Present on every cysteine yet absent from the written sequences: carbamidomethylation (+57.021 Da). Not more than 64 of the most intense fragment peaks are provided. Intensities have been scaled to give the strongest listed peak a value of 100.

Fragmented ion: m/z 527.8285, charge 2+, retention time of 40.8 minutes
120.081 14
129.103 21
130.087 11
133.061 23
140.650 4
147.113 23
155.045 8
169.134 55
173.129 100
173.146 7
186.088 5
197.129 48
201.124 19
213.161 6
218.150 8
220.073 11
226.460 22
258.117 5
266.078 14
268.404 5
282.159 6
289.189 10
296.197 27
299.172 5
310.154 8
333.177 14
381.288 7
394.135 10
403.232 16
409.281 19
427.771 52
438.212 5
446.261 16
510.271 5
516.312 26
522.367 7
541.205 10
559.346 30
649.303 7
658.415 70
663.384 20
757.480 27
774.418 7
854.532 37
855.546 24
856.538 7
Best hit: SLPVVLIADK (99%)
PTMs: none; Share of listed intensity explained: 66%; Backbone bonds with an ion: 7 of 9; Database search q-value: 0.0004; Precursor neutral mass: 1053.642 Da
Marked peaks: y1-H2O+ 129.103, y1-NH3+ 130.087, y1+ 147.113, internal PV-CO 169.134, a2+ 173.129, internal PV 197.129, b2+ 201.124, internal VL 213.161, internal PVV 296.197, y3+ 333.177, internal LPVV 409.281, y8++ 427.771, y4+ 446.261, internal PVVLI 522.367, y5+ 559.346, y6+ 658.415, y7+ 757.480, y8+ 854.532

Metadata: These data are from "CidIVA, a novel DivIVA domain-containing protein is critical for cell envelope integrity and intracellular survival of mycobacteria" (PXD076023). Experimental condition: organism: Mycobacterium smegmatis; material: cell lysate immunoprecipitate; treatment: anti-FLAG pull-down; time: 12 h growth. Digestion was done with trypsin. Spectra were acquired by HCD fragmentation; the instrument was orbitrap.